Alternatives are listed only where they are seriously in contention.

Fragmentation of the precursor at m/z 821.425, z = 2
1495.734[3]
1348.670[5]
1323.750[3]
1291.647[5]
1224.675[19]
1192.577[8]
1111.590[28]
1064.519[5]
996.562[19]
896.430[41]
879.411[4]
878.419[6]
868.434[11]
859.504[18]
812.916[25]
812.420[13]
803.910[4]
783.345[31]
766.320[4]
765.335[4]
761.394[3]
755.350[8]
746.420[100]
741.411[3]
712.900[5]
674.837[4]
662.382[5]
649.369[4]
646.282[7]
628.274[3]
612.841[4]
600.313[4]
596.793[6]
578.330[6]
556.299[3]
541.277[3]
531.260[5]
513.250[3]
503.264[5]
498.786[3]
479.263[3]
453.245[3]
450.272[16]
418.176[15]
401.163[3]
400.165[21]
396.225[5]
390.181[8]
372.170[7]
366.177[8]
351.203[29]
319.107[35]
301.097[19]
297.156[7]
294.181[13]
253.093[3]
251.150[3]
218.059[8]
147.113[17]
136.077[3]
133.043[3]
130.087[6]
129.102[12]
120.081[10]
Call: C(cam)GTVIDHIPAQVGFK, probability 0.99
Theoretical neutral mass: 1640.8345 Da
Explained intensity: 96%
Bonds covered: 14 of 14
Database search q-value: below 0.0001
Source protein: Aspartate carbamoyltransferase regulatory chain (pyrI, Q7MZ14)
Position in protein: 14-28
Species: Photorhabdus laumondii
Order taken from the database: none
Peaks accounted for: 120.081 Imm-F; 129.102 y1-H2O; 130.087 y1-NH3; 133.043 a1; 147.113 y1; 218.059 b2; 251.150 int(HI); 253.093 int(DH); 294.181 y2; 297.156 int(PAQ); 301.097 b3-H2O; 319.107 b3; 351.203 y3; 366.177 int(IDH); 390.181 a4; 396.225 int(PAQV); 400.165 b4-H2O; 401.163 b4-H2O isotope; 418.176 b4; 450.272 y4; 453.245 int(PAQVG); 479.263 int(IDHI); 498.786 y9^2+; 503.264 a5; 513.250 b5-H2O; 531.260 b5; 556.299 y10^2+; 578.330 y5; 596.793 b11^2+; 600.313 int(PAQVGF); 612.841 y11^2+; 628.274 b6-H2O; 646.282 b6; 649.369 y6; 674.837 b13^2+; 712.900 y13^2+; 741.411 y14^2+; 746.420 y7; 755.350 a7; 765.335 b7-H2O; 783.345 b7; 812.420 precursor-H2O^2+; 812.916 precursor-NH3^2+; 859.504 y8; 868.434 a8; 878.419 b8-H2O; 879.411 b8-H2O isotope; 896.430 b8; 996.562 y9; 1064.519 b10; 1111.590 y10; 1192.577 b11; 1224.675 y11; 1291.647 b12; 1323.750 y12; 1348.670 b13; 1495.734 b14

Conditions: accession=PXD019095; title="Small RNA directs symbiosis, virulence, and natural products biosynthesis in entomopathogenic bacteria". The sample under study is from Photorhabdus laumondii. Enzymatic digestion was performed using trypsin. What were the spectra measured on? Q Exactive.